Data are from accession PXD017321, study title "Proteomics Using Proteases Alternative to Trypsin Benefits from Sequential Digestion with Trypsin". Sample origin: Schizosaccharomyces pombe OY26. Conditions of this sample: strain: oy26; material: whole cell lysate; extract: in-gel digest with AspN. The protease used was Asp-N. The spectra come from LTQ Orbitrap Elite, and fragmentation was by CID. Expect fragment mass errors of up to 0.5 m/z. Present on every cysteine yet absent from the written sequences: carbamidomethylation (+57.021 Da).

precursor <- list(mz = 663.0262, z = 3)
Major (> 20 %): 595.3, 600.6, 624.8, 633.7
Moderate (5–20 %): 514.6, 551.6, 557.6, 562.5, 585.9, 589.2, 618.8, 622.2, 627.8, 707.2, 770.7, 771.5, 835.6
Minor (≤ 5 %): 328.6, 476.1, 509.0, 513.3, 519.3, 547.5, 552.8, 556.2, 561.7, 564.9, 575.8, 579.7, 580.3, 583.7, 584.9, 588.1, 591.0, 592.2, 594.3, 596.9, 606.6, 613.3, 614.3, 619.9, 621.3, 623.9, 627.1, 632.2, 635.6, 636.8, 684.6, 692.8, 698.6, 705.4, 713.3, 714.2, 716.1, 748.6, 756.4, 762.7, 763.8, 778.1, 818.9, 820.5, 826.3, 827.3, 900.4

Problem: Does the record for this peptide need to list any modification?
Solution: Modifications to report: none.

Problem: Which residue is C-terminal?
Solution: Alanine, A.

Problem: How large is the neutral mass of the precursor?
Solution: 1986.057 Da, calculated as (m/z − 1.00728) × 3.

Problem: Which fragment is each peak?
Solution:
  633.7 b(16)^3
  624.8 y(16)^3
  600.6 b(15)^3 or y(11)^2
  557.6 b(14)^3 or b(9)^2
  514.6 b(13)^3
  618.8 y(16)-H2O^3

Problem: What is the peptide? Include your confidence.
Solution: DVRREMVVEKGLKEEVA, secure, 99%

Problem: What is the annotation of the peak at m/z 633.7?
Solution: The peak at m/z 633.7 belongs to b(16)^3, i.e. the first 16 residues (DVRREMVVEKGLKEEV), charge 3+.